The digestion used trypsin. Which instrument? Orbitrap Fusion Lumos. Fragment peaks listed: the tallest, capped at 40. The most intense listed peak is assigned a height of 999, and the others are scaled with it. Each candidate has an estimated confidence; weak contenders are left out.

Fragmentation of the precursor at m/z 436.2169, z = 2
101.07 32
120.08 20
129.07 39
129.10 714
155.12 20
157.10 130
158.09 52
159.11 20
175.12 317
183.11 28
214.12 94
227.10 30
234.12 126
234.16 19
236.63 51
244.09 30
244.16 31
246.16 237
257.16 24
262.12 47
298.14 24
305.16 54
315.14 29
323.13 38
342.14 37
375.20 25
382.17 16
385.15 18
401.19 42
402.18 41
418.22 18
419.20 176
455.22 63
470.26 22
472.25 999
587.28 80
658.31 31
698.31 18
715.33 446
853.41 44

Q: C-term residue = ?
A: It is arginine (R).

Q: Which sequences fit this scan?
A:
  GVGADPEAR (0.99)

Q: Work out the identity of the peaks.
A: 472.25 is y4, 129.10 is a2, 715.33 is y7, 175.12 is y1, 246.16 is y2, 157.10 is b2, 214.12 is b3, 587.28 is y5, 455.22 is y4-NH3, 158.09 is y1-NH3, 236.63 is y4 2+, 129.07 is internal-GA, 101.07 is internal-GA-CO, 658.31 is y6, 244.09 is internal-GAD, 227.10 is internal-PE, 375.20 is y3, 298.14 is internal-PEA, 698.31 is y7-NH3, 382.17 is b5-H2O

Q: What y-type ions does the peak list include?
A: y1, y2, y3, y4, y5, y6 and y7.

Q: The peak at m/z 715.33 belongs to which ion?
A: It is y7 at m/z 715.33: the last 7 residues (GADPEAR), charge 1+.